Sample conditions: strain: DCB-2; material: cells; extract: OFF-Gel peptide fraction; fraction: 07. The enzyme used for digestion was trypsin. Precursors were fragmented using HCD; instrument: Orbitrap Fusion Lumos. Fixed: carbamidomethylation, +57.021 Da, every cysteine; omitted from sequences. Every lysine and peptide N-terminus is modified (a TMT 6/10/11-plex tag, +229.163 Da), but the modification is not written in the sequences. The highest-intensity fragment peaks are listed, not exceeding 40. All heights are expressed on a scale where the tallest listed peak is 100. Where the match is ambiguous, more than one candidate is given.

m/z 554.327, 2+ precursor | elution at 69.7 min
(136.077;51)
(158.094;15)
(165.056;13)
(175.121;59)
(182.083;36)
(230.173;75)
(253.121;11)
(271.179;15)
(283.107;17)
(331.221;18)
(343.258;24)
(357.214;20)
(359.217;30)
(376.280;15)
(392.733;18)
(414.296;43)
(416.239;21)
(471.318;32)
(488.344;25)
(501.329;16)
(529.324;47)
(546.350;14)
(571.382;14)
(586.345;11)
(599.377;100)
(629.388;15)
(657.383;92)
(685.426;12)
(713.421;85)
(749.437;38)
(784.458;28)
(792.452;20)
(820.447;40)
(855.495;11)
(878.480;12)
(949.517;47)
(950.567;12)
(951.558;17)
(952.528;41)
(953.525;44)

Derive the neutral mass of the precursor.
The neutral mass is 1106.639 Da, from (m/z − 1.00728) × 2.

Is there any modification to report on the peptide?
None.

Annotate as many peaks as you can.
{"y1 +R": 175.121, "y6": 749.437, "b1 +E": 359.217, "b2 +G": 416.239, "b3 +L": 529.324, "b4 +Q": 657.383, "b5 +Y": 820.447, "y1-NH3": 158.094, "y2-NH3": 271.179, "a1": 331.221, "a3": 501.329, "a4": 629.388, "a5": 792.452, "imm(Y)": 136.077, "tag ion": 230.173}

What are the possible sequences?
EGLQYIR [0.99]

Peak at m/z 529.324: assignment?
The signal at m/z 529.324 is annotated b3: the first 3 residues (EGL), charge 1+.

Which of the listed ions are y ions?
y1 and y6.